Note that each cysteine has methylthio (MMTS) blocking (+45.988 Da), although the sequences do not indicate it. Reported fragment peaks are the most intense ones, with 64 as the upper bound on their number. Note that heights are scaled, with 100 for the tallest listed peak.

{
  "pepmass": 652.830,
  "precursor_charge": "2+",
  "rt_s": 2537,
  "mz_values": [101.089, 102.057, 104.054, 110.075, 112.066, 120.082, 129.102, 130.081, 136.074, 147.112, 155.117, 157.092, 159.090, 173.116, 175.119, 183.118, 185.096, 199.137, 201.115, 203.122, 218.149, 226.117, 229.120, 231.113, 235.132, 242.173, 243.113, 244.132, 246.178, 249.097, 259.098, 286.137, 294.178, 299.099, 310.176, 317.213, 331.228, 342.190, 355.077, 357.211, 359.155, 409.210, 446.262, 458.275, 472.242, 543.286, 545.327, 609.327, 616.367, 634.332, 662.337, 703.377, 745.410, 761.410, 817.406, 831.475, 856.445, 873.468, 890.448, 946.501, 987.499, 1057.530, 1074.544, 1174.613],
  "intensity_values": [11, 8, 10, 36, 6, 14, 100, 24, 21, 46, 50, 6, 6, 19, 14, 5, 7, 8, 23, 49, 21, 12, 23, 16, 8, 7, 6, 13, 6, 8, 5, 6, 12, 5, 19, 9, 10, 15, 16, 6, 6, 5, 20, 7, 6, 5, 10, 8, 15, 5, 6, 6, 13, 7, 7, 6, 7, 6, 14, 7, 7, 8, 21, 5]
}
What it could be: {"VMSNQEAVDIAK": 0.99}
Chemical formula: C54H93N15O20S | Calculated mass: 1303.6442 Da | Matched intensity: 41% | Bonds covered: 10 of 11 | Source protein: PPM-type phosphatase domain-containing protein (KY290_005313, A0ABQ7WDR7) | Location: 236-247 | Residues the ladder does not order: V1-M2
Peaks accounted for: [(104.054, "imm. M"), (129.102, "y1-18"), (147.112, "y1"), (203.122, "a2"), (218.149, "y2"), (231.113, "b2"), (286.137, "int AVD"), (331.228, "y3"), (446.262, "y4"), (545.327, "y5"), (616.367, "y6"), (745.410, "y7"), (856.445, "y8-17"), (873.468, "y8"), (987.499, "y9"), (1057.530, "y10-17"), (1074.544, "y10")]

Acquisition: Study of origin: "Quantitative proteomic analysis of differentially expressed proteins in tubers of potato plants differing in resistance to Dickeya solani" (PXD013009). The sample was taken from Solanum tuberosum. The study compares tuber proteomes of potato cultivars and diploid Solanum hybrid clones that are highly resistant or susceptible to the soft-rot bacterium Dickeya solani. Tubers were wounded and inoculated with bacteria, mock-inoculated with water, or left intact, and sampled 8 hours later for label-free proteomics. Peptides were generated by digestion with trypsin. The mass spectrometer was Q Exactive.